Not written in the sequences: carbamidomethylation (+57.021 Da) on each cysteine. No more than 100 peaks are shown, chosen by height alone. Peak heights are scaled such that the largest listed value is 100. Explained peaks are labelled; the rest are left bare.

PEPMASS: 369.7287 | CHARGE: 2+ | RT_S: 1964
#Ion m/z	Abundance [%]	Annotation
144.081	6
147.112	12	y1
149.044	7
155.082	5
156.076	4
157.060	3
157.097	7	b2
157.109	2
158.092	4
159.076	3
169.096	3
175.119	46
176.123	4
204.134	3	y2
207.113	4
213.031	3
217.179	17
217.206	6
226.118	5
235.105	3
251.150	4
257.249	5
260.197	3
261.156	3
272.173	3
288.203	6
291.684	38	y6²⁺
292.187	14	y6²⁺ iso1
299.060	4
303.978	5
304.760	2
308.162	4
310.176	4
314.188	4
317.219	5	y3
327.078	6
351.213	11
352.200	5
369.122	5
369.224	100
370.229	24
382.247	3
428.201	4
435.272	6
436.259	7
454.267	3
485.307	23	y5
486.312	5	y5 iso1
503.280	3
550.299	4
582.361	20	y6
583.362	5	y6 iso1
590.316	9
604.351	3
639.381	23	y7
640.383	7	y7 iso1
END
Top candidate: VGPPALGK, 99%
Theoretical neutral mass: 737.4436 Da; Precursor mass error: -1.0 ppm; Cleavages seen: 6 of 7; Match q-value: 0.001; Taxon: Bos taurus; Measured neutral mass: 737.443 Da

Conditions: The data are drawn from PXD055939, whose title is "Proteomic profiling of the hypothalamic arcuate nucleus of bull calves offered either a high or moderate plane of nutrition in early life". The sample analysed here came from Bos taurus. The study asks how a high versus moderate plane of nutrition from 2 to 12 weeks of age affects the proteome of the hypothalamic arcuate nucleus in dairy bull calves, in the context of earlier reproductive development. Arcuate nucleus tissue was collected at 12 weeks of age from calves in both diet groups and analysed by label-free proteomics, alongside miRNA and mRNA sequencing. Experimental condition: material: hypothalamic arcuate nucleus. The proteins underwent trypsin digestion. Which instrument and fragmentation? Q Exactive HF and HCD.